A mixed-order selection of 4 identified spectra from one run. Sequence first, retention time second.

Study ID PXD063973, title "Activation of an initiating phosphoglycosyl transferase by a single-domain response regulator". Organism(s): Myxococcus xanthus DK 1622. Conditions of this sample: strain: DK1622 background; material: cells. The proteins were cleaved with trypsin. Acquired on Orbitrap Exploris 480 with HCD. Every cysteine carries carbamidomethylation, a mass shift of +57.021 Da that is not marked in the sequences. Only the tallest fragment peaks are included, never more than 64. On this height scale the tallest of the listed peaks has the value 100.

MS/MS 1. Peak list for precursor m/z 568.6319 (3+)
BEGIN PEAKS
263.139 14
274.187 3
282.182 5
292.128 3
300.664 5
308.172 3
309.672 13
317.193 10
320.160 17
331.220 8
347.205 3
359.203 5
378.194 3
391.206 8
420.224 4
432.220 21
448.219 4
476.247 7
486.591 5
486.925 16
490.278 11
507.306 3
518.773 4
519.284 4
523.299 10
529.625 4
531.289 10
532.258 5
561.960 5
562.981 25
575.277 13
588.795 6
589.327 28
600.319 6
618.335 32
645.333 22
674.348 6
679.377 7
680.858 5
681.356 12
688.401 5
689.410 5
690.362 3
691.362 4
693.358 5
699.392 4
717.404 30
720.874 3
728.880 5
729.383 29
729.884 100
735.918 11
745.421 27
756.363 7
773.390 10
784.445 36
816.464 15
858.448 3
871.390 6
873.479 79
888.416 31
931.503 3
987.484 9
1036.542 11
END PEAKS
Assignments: 317.193 [y3+], 432.220 [y4+], 531.289 [y5+], 645.333 [y6+], 773.390 [y7+], 888.416 [y8+], 987.484 [y9+], 391.206 [b4+], 490.278 [b5+], 618.335 [b6+], 309.672 [b6++], 717.404 [b7+], 359.203 [b7++], 931.503 [b9+], 756.363 [y7-NH3+], 378.194 [y7-H2O++], 871.390 [y8-NH3+], 300.664 [b6-H2O++], 699.392 [b7-H2O+], 689.410 [a7+]
Call: HPGVVQVVDQNVDAAR
Probability: 0.99
Runners-up: none found
Retention time: 19.4 min

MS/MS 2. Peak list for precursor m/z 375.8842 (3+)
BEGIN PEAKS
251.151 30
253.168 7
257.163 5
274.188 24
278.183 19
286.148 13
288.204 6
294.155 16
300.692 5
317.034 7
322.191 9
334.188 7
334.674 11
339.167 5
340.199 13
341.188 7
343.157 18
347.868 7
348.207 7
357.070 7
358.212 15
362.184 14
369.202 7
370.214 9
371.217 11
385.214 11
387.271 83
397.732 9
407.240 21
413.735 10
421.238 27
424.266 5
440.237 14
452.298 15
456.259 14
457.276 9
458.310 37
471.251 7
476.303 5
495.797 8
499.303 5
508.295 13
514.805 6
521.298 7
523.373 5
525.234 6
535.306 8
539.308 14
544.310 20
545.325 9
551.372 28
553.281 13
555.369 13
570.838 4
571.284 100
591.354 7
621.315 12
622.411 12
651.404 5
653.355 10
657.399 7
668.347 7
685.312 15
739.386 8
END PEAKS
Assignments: 274.188 [y2+], 387.271 [y3+], 458.310 [y4+], 555.369 [y5+], 278.183 [y5++], 456.259 [b4+], 571.284 [b5+], 286.148 [b5++], 668.347 [b6+], 334.674 [b6++], 739.386 [b7+], 257.163 [y2-NH3+], 653.355 [y6-NH3+], 253.168 [b2-NH3+], 553.281 [b5-H2O+], 370.214 [precursor-NH3+++]
Call: LRGEDPALVR
Probability: 0.85
Runners-up: none found
Retention time: 14.0 min

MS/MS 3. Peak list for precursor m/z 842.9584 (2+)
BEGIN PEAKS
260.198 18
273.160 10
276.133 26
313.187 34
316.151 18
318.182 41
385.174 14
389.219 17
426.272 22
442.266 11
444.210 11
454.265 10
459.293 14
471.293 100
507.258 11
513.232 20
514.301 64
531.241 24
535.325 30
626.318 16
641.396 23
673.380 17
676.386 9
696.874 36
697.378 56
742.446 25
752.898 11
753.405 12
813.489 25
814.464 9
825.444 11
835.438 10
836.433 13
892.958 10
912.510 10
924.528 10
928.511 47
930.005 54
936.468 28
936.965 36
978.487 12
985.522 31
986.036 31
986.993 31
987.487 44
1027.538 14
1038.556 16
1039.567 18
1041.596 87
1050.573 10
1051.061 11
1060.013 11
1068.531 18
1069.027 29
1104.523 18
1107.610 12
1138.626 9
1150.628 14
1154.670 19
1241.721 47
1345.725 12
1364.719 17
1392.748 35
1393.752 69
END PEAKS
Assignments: 260.198 [y2+], 471.293 [y4+], 641.396 [y6+], 742.446 [y7+], 813.489 [y8+], 928.511 [y9+], 1041.596 [y10+], 1154.670 [y11+], 1241.721 [y12+], 316.151 [b3+], 444.210 [b4+], 531.241 [b5+], 454.265 [y4-NH3+], 676.386 [y13-H2O++], 513.232 [b5-H2O+], 626.318 [b6-H2O+], 442.266 [internal IQSI]
Call: SDIQSILDATGLPNLK
Probability: 0.99
Runners-up: none found
Retention time: 36.7 min

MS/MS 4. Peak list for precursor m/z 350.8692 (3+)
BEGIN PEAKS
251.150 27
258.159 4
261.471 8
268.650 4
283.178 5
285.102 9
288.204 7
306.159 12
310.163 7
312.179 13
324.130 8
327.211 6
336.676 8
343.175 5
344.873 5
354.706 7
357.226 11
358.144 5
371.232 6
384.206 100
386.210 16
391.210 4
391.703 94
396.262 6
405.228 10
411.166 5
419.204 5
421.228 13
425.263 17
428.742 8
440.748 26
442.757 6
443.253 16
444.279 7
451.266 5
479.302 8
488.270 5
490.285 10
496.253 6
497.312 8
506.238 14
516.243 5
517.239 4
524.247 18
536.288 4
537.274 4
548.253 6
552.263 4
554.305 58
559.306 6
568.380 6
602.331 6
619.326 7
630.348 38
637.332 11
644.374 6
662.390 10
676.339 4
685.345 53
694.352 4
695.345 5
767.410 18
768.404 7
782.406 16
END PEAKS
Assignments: 444.279 [y4+], 559.306 [y5+], 630.348 [y6+], 767.410 [y7+], 384.206 [y7++], 440.748 [y8++], 490.285 [y9++], 694.352 [b7+], 676.339 [b7-H2O+], 344.873 [precursor-H2O+++], 324.130 [internal HAD], 411.166 [internal HADS]
Call: AVIHADSLPK
Probability: 0.99
Runners-up: none found
Retention time: 14.9 min